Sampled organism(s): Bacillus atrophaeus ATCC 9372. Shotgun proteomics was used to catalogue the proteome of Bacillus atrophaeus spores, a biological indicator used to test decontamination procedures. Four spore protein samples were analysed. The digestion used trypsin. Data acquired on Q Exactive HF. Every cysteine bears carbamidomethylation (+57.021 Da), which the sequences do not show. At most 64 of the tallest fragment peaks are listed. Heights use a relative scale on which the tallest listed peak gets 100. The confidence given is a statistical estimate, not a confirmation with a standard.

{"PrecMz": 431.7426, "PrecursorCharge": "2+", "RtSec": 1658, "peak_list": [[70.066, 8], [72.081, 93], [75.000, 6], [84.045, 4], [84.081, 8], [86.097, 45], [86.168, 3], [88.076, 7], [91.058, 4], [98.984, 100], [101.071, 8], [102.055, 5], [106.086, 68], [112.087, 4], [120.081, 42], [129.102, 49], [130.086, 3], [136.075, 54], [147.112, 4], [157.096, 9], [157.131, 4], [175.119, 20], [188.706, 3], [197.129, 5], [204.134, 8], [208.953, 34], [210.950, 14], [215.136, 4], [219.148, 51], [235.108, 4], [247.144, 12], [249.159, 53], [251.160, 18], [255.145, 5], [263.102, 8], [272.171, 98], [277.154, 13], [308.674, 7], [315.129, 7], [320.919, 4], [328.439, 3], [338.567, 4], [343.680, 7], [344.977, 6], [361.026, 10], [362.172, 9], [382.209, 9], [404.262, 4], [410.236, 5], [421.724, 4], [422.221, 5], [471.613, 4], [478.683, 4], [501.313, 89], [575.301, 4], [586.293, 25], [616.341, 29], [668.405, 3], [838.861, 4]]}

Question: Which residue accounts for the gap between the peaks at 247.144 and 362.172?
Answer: A difference of 115.028 is observed; it matches aspartate (D), residue mass 115.027.

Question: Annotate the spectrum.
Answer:
m/z 70.066: immonium P
m/z 72.081: immonium V
m/z 84.081: immonium K-NH3
m/z 112.087: immonium R-NH3
m/z 120.081: immonium F
m/z 175.119: y1+
m/z 219.148: a2+
m/z 247.144: b2+
m/z 251.160: y4++
m/z 308.674: y5++
m/z 362.172: b3+
m/z 382.209: y6++
m/z 404.262: y3+
m/z 501.313: y4+
m/z 616.341: y5+

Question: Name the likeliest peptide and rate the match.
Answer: VFDPTKR, probability 99%

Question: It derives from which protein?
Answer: Protein translocase subunit SecA (secA, A0ABM5M1H7), residues 8 to 14.

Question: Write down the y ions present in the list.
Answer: y1, y3, y4, y5 and y6.

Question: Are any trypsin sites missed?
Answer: Yes, 1; the enzyme did not cut after K6.

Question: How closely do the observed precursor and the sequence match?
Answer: m/z (calc) = 431.7427; error = -0.2 ppm.